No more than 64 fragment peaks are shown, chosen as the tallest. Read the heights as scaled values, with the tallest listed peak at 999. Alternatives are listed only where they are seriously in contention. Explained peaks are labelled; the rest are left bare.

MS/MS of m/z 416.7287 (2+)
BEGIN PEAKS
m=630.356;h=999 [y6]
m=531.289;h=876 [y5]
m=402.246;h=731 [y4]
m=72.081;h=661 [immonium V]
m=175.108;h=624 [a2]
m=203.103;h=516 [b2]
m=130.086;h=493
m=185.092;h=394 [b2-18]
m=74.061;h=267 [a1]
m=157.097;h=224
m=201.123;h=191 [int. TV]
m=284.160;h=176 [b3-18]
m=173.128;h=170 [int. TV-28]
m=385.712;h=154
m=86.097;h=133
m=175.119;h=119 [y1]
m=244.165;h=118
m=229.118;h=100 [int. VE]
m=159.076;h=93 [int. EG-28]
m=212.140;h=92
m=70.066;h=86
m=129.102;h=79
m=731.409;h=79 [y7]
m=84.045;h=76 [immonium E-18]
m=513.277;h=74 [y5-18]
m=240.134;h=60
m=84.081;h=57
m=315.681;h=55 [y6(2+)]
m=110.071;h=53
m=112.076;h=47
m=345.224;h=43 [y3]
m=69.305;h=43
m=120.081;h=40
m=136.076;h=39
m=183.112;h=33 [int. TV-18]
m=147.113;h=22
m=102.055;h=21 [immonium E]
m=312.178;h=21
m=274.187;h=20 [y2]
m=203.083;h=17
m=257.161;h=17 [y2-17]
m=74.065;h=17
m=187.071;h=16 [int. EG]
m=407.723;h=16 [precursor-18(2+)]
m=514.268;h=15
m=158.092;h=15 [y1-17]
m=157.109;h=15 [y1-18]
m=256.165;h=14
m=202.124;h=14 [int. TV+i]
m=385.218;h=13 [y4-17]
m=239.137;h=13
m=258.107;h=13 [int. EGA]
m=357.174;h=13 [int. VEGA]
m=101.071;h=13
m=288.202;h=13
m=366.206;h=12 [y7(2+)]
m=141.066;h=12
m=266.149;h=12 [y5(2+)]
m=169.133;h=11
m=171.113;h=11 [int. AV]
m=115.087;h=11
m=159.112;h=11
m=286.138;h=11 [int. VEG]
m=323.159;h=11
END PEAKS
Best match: TTVEGAVR, 99%
Chemical formula: C34H61N11O13; Theoretical neutral mass: 831.4450 Da; Matched intensity: 77%; Bond coverage: 7 of 7; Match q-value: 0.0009; Precursor neutral mass: 831.443 Da; Order not shown by the fragments: none

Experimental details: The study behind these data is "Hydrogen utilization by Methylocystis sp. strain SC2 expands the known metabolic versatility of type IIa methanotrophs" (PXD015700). Sampled organism(s): Methylocystis hydrogenophila. The sample: strain: SC2; material: cells. The protein sample was treated with trypsin for digestion. Mass spectrometer: Q Exactive.